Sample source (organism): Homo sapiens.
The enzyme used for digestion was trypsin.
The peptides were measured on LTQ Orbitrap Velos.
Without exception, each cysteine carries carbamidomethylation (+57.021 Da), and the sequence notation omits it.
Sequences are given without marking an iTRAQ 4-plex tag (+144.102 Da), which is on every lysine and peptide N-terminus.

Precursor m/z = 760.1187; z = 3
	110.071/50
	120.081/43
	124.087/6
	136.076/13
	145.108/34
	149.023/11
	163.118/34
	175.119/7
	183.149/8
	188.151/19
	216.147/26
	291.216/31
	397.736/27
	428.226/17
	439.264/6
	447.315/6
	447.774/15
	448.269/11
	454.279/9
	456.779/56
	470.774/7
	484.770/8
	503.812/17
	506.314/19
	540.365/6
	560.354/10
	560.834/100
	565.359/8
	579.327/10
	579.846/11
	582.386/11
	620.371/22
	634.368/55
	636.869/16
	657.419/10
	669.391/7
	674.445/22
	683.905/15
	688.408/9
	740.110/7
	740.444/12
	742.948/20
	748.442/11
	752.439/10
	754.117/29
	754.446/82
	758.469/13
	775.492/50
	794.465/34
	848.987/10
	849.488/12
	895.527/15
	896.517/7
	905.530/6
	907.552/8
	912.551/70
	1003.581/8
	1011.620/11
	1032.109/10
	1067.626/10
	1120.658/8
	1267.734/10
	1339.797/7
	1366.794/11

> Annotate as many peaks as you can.
291.22 [y1] | 447.32 [y2] | 674.45 [y4] | 775.49 [y5] | 912.55 [y6] | 456.78 [y6++] | 1011.62 [y7] | 506.31 [y7++] | 579.85 [y8++] | 636.87 [y9++] | 742.95 [y11++] | 848.99 [y13++] | 1032.11 [y16++] | 688.41 [y16+++] | 216.15 [b1] | 582.39 [b4] | 794.47 [b6] | 397.74 [b6++] | 907.55 [b7] | 454.28 [b7++] | 503.81 [b8++] | 1120.66 [b9] | 560.83 [b9++] | 1267.73 [b10] | 634.37 [b10++] | 1366.79 [b11] | 683.91 [b11++] | 752.44 [b12++] | 657.42 [y4-NH3] | 758.47 [y5-NH3] | 895.53 [y6-NH3] | 447.77 [y6-H2O++] | 448.27 [y6-NH3++] | 565.36 [b4-NH3] | 188.15 [a1] | 754.12 [prec-H2O+++] | 754.45 [prec-NH3+++] | 579.33 [PIRPD internal] | 110.07 [Imm-H] | 120.08 [Imm-F] | 849.49 [y13++ iso1]

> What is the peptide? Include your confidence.
APIRPDIVNFVHTNLRK 0.99